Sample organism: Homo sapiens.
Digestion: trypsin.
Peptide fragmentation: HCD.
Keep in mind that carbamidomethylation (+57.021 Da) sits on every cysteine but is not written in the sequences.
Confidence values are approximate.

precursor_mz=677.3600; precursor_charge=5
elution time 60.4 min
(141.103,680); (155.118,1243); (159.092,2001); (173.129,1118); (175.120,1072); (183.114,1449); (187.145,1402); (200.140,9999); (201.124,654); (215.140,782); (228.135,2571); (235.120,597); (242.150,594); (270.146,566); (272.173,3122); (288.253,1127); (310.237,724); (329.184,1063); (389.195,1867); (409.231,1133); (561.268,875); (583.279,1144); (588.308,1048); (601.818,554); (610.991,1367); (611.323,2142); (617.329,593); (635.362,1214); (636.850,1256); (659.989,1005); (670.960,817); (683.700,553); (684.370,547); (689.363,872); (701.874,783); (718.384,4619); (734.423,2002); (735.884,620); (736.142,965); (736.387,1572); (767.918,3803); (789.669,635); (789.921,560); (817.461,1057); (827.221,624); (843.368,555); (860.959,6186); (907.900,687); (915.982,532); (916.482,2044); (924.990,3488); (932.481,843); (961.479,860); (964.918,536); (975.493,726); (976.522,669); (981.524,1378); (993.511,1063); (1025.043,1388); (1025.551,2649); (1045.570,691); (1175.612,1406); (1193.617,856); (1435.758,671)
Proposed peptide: NITLPHLESQSLSIQWVYNILDKKAEADR as its M+1 isotope - 45%; alternatively NITLPHLESQ[Deamidated]SLSIQWVYNILDKKAEADR - 40%
Protein match: m7GpppX diphosphatase (DCPS, Q96C86)
Protein positions: 160-188
Measured neutral mass: 3381.764 Da (M+1 peak)
What each peak is, assuming the first: 200.140 [a2], 860.959 [y14(2+)], 718.384 [y12(2+)], 767.918 [y13(2+)], 924.990 [y15(2+)], 1025.551 [y17(2+) isotope], 228.135 [b2], 916.482 [y15-NH3(2+)], 159.092 [W immonium], 183.114 [internal SL-H2O], 187.145 [internal IT-CO], 1025.043 [y17(2+)], 981.524 [y16(2+)], 636.850 [y11(2+)], 409.231 [y7(2+)], 173.129 [internal SL-CO], 175.120 [y1], 329.184 [b3], 817.461 [y7], 561.268 [y5], 689.363 [y6], 932.481 [y8], 701.874 [b13-H2O(2+)], 215.140 [internal IT], 1045.570 [y9], 1435.758 [y12], 201.124 [internal SL], 235.120 [internal PH], 242.150 [internal IQ], 601.818 [b11-H2O(2+)], 683.700 [y17(3+)], 915.982 [b16-NH3(2+)]